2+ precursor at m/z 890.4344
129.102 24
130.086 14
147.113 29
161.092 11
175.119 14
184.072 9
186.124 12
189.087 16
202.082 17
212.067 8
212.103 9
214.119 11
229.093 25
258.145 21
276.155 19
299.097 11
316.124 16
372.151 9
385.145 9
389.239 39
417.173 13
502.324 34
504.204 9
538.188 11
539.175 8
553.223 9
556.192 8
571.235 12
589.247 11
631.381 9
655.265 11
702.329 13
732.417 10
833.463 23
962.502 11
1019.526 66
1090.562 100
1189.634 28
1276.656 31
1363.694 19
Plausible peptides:
1. TSNNSSVAGETTEILEK (prob. 0.99)
Modified residues: none
Monoisotopic mass: 1778.8534 Da
Precursor error: +0.5 ppm
Share of listed intensity explained: 77%
Cleavage: one end was not made by the enzyme
Residues whose order the peaks leave open: T1-S2, T12-E13
Ion assignments: 129.102 y1-H2O, 130.086 y1-NH3, 147.113 y1, 161.092 a2, 184.072 int(SN-H2O), 189.087 b2, 202.082 int(SN), 229.093 int(NN), 258.145 y2-H2O, 276.155 y2, 316.124 int(SNN), 389.239 y3, 417.173 b4, 502.324 y4, 504.204 b5, 732.417 y6, 833.463 y7, 962.502 y8, 1019.526 y9, 1090.562 y10, 1189.634 y11, 1276.656 y12, 1363.694 y13

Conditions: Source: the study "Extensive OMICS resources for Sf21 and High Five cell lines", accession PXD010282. The study's record names Spodoptera frugiperda and Trichoplusia ni. Conditions of this sample: strain: Sf21; material: cells; extract: tryptic peptides, high pH reversed-phase prefractionated; method: MaxQuant Andromeda peak list, HCD FTMS. For digestion, trypsin was used. These are deconvoluted peaks, so an ion of higher charge, the precursor included, can appear at its 1+ m/z.